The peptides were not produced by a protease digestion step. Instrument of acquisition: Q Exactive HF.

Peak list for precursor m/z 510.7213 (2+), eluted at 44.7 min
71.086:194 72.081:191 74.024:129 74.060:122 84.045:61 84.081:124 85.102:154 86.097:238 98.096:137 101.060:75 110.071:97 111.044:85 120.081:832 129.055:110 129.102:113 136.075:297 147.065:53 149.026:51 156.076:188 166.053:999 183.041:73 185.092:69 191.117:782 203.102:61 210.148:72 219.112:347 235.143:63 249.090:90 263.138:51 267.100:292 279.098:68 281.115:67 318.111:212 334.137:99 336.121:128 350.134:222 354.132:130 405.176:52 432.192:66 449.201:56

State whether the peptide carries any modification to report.
Modified: yes (oxidation on M9).

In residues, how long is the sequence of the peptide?
Residue count: 9.

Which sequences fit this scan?
AFADYVSTM[Oxidation]
Posterior probability: 99%

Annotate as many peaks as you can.
72.081: imm. V | 74.060: imm. T | 120.081: imm. F | 136.075: imm. Y | 166.053: y1 | 191.117: a2 | 203.102: y2-CH4SO | 219.112: b2 | 235.143: internal-YV-CO | 249.090: y2-H2O | 263.138: internal-YV | 267.100: y2 | 279.098: internal-DY | 334.137: internal-FAD | 336.121: y3-H2O | 350.134: internal-ADY | 354.132: y3 | 405.176: b4 | 449.201: internal-ADYV

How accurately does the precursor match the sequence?
The expected m/z is 510.7208, making the error +1.0 ppm.

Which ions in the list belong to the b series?
b2 and b4.

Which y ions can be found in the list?
y1, y2 and y3.

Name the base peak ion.
m/z 166.053 is due to y1, that is, the last residue (M), charge 1+.